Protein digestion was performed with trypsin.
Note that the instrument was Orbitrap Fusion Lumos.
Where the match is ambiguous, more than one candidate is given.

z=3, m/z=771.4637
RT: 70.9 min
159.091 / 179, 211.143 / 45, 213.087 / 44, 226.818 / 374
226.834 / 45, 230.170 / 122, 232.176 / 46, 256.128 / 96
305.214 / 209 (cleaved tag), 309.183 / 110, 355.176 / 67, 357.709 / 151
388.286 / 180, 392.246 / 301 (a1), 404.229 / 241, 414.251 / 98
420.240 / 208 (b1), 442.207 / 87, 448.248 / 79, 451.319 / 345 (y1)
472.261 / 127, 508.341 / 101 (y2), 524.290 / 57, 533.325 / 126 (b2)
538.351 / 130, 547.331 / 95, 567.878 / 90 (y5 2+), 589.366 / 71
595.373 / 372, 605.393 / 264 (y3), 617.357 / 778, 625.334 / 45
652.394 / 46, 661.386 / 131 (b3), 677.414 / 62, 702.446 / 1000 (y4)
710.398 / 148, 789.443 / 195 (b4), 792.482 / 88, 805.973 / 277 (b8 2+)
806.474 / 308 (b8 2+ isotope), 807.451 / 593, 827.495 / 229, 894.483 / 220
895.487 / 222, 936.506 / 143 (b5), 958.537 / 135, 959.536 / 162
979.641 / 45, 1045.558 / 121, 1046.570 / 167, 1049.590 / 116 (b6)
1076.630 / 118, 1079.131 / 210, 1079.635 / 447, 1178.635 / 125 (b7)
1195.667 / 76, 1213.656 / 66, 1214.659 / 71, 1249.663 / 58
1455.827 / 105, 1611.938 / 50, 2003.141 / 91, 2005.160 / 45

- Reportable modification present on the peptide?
  Yes. Modification list: a TMTpro tag on the N-terminus, a TMTpro tag on K8 and a TMTpro tag on K12.

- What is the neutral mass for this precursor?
  Mass (neutral) 2311.369 Da, computed as (m/z − 1.00728) × 3.

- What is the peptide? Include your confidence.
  {"[TMTpro]-DIQQFIEK[TMTpro]PPGK[TMTpro]": "99%"}

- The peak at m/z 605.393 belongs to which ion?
  Assignment for m/z 605.393: y3, i.e. the last 3 residues (PGK), charge 1+.

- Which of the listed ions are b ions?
  b1, b2, b3, b4, b5, b6, b7 and b8.

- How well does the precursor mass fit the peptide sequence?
  Compared with the calculated m/z (771.4647), the error amounts to -1.2 ppm.